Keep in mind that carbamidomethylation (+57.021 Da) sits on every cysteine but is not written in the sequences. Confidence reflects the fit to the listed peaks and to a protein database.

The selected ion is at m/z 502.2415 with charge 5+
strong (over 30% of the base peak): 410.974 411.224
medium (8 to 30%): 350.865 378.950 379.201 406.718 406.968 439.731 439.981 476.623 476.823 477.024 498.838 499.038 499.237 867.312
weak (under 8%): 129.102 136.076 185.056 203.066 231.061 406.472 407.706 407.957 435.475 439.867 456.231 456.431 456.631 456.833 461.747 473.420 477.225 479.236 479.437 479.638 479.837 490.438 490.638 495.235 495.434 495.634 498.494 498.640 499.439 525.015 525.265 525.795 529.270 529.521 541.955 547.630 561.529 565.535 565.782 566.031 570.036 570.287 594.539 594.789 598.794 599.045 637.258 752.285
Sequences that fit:
* DDYSRDDYRRDDRGPPQRPK, 0.90
Modified residues: none
Elemental formula: C103H159N37O37
Monoisotopic mass: 2506.1698 Da
Precursor error: +0.5 ppm
Share of listed intensity explained: 30%
Protein's organism: Homo sapiens
Measured neutral mass: 2506.171 Da
Stretches of unproven order: Y3-R5, Y8-D11, D12-K20
Ions assigned:
mz,ion
129.102,y1-H2O
136.076,Imm-Y
203.066,a2
231.061,b2
350.865,y9+++
456.231,y18^5
456.431,y18^5 iso1
456.631,y18^5 iso2
456.833,y18^5 iso3
479.236,y19^5
479.437,y19^5 iso1
479.638,y19^5 iso2
479.837,y19^5 iso3
498.640,precursor-H2O^5
498.838,precursor-NH3^5
499.038,precursor-NH3^5 iso1
499.237,precursor-NH3^5 iso2
499.439,precursor-NH3^5 iso3
525.795,y9++
547.630,y13+++
637.258,b5
752.285,b6
867.312,b7

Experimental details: Species: Homo sapiens. Sample conditions: strain: K562; material: cytoplasmic fraction; extract: total protein; method: nanoLC-MS/MS Q Exactive Plus, data-dependent; fraction: unfractionated. The enzyme used for digestion was trypsin. Fragmented by HCD.